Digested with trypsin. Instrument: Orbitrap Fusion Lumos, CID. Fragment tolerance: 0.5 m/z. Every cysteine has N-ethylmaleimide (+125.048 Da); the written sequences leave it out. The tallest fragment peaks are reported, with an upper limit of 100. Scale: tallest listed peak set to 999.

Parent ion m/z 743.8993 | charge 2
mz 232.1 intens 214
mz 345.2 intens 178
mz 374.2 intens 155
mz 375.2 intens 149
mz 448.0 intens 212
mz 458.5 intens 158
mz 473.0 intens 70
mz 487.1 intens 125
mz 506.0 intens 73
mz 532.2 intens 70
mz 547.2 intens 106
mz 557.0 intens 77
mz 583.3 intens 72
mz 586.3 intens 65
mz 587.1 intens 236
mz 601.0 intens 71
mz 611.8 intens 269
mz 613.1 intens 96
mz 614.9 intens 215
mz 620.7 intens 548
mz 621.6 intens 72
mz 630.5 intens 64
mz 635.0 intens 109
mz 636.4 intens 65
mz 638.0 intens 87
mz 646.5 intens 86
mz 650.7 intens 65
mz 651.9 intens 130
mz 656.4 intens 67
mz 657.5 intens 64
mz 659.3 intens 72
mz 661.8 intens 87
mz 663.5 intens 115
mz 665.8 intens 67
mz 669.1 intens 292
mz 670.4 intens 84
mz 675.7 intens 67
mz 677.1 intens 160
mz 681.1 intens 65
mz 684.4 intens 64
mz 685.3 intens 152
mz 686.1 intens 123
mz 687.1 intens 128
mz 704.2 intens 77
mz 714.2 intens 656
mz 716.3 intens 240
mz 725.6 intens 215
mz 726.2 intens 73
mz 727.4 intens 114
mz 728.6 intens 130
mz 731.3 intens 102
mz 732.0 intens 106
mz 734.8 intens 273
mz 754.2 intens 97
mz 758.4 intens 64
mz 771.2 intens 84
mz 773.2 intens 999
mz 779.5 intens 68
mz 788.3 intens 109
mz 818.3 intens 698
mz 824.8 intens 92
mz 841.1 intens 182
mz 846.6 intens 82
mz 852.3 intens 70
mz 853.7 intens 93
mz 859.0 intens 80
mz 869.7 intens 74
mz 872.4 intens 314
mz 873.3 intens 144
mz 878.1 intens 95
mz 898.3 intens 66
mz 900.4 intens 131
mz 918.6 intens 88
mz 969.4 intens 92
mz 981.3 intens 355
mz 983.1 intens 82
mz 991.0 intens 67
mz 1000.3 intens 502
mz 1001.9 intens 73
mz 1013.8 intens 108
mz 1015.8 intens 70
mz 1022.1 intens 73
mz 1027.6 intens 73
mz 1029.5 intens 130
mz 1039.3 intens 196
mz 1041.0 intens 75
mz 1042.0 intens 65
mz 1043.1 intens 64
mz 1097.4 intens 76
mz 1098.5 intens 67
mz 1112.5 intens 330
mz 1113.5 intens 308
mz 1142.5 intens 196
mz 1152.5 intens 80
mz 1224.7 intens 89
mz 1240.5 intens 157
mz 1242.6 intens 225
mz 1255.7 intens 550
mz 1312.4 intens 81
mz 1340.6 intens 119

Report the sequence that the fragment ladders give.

At charge 2+, a precursor m/z of 743.8993 gives a neutral mass of 1485.784 Da.

y ladder from the C-terminus, baseline water + proton = 19.018:
y2 232.1: +213.1 = possibly G + R, or N + V (order not shown)
y3 345.2: +113.1 = L/I
y 716.3: +371.1 = an open gap
y 773.2: +56.9 = G
y 872.4: +99.2 = V
y 1000.3: +127.9 = K/Q
y 1113.5: +113.2 = L/I
y 1242.6: +129.1 = E
The whole peptide (MH+) lies 244.2 above the last y ion, matching possibly D + E, or F + P, or L/I + M, or M(+15.99) + P (order not shown)

b ladder, read from the N-terminal end, beginning with a proton (1.007):
b 374.2: +373.2 = an open gap
b 487.1: +112.9 = L/I
b 714.2: +227.1 = possibly A + R, or K/Q + V, or L/I + N (order not shown)
b 771.2: +57.0 = G
b 900.4: +129.2 = E
b 1029.5: +129.1 = E
b 1142.5: +113.0 = L/I
b 1255.7: +113.2 = L/I
b 1312.4: +56.7 = G
Spacing between the final b ion and MH+ minus water: 156.4 = R

Putting the steps together: <244.2>EL(K/Q)VGEELLGR. This is not a full sequence. Any L could be I.

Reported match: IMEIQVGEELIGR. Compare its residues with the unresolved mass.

244.2 = IM (calculated 244.125)
The whole peptide comes to 1485.786 Da, against 1485.784 measured.

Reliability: 0.99
Explained peaks: 773.2 -> y7, 714.2 -> b6, 1255.7 -> b11, 1000.3 -> y9, 872.4 -> y8, 1113.5 -> y10, 734.8 -> precursor-H2O²⁺, 716.3 -> y6, 587.1 -> y5 or a5, 1242.6 -> y11, 232.1 -> y2, 1142.5 -> b10, 345.2 -> y3, 374.2 -> b3, 873.3 -> y8+i, 900.4 -> b8, 1029.5 -> b9, 487.1 -> b4, 754.2 -> b7-NH3, 771.2 -> b7, 1312.4 -> b12